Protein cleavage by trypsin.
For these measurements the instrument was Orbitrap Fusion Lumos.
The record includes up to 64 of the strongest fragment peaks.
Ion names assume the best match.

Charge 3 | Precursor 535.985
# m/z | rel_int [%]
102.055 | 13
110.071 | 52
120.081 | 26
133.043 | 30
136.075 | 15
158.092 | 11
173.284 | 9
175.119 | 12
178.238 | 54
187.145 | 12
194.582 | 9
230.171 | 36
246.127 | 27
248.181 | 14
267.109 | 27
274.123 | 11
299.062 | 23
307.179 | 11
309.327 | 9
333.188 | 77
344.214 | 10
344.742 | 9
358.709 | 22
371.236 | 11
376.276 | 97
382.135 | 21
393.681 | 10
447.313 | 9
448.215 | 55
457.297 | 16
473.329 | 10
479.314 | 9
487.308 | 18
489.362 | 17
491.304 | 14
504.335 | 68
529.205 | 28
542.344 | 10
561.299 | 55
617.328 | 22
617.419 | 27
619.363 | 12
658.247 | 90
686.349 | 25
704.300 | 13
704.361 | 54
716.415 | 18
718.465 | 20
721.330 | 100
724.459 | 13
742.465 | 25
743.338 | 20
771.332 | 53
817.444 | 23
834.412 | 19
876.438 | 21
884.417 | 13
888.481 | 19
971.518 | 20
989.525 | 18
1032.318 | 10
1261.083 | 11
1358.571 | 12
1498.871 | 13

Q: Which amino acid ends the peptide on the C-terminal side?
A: K, that is, lysine.

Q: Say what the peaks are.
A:
mz,ion
376.28,y1 +K(tmt)
504.34,y2 +Q
617.42,y3 +I
718.47,y4 +T
344.21,b1 +(tmt)-N
457.30,b2 +I
617.33,b3 +C(cam)
704.36,b4 +S
817.44,b5 +L
888.48,b6 +A
989.53,b7 +T
487.31,y2-NH3
686.35,b4-H2O
971.52,b7-H2O
133.04,imm(C(cam))
230.17,intact tag

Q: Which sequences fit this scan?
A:
* (tmt)-NIC(cam)SLATIQK(tmt) (high, 99%)

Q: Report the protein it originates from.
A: WD repeat domain phosphoinositide-interacting protein 2 (WIPI2, A0ABI7WHC3), residues 332 to 341.